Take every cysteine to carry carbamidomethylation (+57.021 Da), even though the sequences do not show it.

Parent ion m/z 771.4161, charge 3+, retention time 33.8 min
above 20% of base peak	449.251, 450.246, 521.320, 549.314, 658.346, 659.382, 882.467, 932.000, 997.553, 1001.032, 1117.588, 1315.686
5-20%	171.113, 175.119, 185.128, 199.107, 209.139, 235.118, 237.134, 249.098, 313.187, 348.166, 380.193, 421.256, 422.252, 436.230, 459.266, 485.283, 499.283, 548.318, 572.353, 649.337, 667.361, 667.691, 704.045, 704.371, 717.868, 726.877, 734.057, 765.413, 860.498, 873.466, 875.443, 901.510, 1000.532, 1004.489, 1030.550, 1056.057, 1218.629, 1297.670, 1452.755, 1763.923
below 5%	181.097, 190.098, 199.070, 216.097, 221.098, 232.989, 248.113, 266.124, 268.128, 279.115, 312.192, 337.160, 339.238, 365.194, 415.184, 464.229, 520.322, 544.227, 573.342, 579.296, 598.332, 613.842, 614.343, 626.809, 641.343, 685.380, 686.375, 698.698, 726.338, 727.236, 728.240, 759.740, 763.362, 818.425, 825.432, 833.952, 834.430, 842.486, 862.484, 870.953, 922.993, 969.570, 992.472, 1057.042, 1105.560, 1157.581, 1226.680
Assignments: internal IG 171.113, y1 175.119, internal PT-H2O 181.097, b2 185.128, internal PT 199.107, internal HV-CO 209.139, internal HP 235.118, internal HV 237.134, internal QH 266.124, internal PTL 312.192, b3 313.187, internal AQH 337.160, internal QHV 365.194, internal PTSE 415.184, a4 422.252, internal AQHV 436.230, internal PTLH 449.251, b4 450.246, y4 459.266, b9^2+ 499.283, a5 521.320, internal PTSEE 544.227, b5 549.314, y5 572.353, b11^2+ 598.332, y12-H2O^2+ 649.337, y12^2+ 658.346, y6 659.382, y18^3+ 667.361, y18^3+ isotope 667.691, y13-H2O^2+ 717.868, y13^2+ 726.877, precursor-H2O^3+ 765.413, b15-H2O^2+ 818.425, y15-NH3^2+ 825.432, b8-H2O 842.486, b8 860.498, b16^2+ 870.953, y16-H2O^2+ 873.466, y16^2+ 882.467, y8 901.510, y17-H2O^2+ 922.993, y17^2+ 932.000, b9 997.553, y18^2+ 1000.532, y18^2+ isotope 1001.032, y9 1030.550, y19-NH3^2+ 1056.057, y10 1117.588, y11 1218.629, y12-H2O 1297.670, y12 1315.686, y13 1452.755, y16 1763.923
Rank 1: LAQHVPTLHPTSEELSIGNIR
Posterior probability: 99%
Also possible: none found
Molecular formula: C101H166N30O32; Calculated monoisotopic mass: 2311.2284 Da; Precursor mass error: -0.9 ppm; Matched intensity: 83%; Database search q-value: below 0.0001; Organism: Nezara viridula; Neutral mass: 2311.226 Da

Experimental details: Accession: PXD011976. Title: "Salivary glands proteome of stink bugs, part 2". The material is from Nezara viridula. Recorded for this sample: material: salivary glands; sex and stage: mature female; extract: soluble protein extract, trypsin digest. The peptides come from proteins digested with trypsin. Which instrument? Q Exactive Plus.